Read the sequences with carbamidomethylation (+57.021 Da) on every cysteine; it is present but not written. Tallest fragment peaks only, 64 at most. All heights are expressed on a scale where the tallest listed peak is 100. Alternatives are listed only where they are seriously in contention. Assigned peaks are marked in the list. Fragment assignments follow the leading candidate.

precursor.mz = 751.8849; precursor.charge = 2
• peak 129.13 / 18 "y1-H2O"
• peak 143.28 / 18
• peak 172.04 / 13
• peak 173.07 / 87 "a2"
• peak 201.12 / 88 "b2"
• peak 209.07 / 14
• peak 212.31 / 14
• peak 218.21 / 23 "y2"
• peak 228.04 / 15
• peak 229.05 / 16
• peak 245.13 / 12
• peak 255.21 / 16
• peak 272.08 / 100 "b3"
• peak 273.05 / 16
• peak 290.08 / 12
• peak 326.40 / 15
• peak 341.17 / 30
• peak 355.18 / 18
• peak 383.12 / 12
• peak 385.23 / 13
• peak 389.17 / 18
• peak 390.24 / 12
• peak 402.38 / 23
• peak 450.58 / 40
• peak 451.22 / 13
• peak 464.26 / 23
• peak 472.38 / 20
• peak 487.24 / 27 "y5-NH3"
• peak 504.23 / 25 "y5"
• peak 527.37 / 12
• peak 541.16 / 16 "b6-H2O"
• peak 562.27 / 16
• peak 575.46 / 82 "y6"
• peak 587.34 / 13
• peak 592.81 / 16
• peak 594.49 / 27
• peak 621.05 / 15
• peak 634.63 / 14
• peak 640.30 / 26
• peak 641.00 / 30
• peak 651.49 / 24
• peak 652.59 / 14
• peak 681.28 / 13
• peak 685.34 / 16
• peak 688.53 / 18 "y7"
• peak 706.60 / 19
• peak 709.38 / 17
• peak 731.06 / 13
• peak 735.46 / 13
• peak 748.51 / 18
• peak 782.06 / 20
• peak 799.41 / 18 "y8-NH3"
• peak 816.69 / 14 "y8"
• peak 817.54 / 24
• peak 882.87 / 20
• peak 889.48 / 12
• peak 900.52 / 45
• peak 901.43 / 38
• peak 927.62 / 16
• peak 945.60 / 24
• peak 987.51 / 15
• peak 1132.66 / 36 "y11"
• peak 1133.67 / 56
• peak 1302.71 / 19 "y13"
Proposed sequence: TVAVGMQQIANGDAK
Confidence in the match: 99%
Modified residues: none
Molecular formula: C62H107N19O22S
Theoretical neutral mass: 1501.7559 Da
Mass error: -0.4 ppm
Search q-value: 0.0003

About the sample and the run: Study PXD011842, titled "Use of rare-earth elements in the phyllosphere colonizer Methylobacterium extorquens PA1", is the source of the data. Source species: Methylorubrum extorquens PA1. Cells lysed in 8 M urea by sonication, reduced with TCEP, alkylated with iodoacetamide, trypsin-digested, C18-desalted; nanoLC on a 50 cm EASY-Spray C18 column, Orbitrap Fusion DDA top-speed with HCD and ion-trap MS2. Sample conditions: strain: PA1; material: bacterial cells. Peptides were produced with trypsin as the protease. Instrument: Orbitrap Fusion (fragmentation by HCD). MS2 resolution: low (0.5 m/z tolerance).